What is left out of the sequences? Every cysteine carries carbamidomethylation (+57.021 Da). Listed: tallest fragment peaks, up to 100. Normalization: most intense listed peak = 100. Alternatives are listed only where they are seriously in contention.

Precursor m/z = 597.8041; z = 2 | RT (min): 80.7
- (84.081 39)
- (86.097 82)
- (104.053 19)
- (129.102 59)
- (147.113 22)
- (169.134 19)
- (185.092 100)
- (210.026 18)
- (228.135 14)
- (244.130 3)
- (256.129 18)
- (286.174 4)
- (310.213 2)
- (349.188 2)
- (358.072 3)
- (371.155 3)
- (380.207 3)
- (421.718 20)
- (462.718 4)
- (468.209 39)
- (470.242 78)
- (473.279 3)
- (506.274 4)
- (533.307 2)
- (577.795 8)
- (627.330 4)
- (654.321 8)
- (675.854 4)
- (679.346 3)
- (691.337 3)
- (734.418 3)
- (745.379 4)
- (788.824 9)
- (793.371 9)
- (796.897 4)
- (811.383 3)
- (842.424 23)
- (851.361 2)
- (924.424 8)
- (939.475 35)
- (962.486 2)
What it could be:
1) [Acetyl]-AAAPPSADPLDK (prob. 0.90)
Modified residues: acetylation on the N-terminus
Molecular formula: C52H83N13O19
Error: +0.7 ppm
Matched intensity: 78%
Bond coverage: 5 of 11
Source protein: Serine/threonine-protein phosphatase 2A catalytic subunit (let-92, G5EGK8)
Location: 2-13
Neutral mass: 1193.594 Da
Annotated peaks: 185.09 -> b2, 86.10 -> Imm-L/I, 470.24 -> y9²⁺, 129.10 -> y1-H2O, 84.08 -> Imm-K-NH3, 468.21 -> internal PPSAD, 939.48 -> y9, 842.42 -> y8, 147.11 -> y1, 421.72 -> y8²⁺, 256.13 -> b3, 228.14 -> a3, 745.38 -> y7, 371.16 -> internal PSAD, 244.13 -> y2-H2O

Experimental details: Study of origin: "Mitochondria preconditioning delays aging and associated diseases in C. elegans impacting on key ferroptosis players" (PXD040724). The sample derives from Caenorhabditis elegans. The proteins had been digested by trypsin. Source instrument: Q Exactive.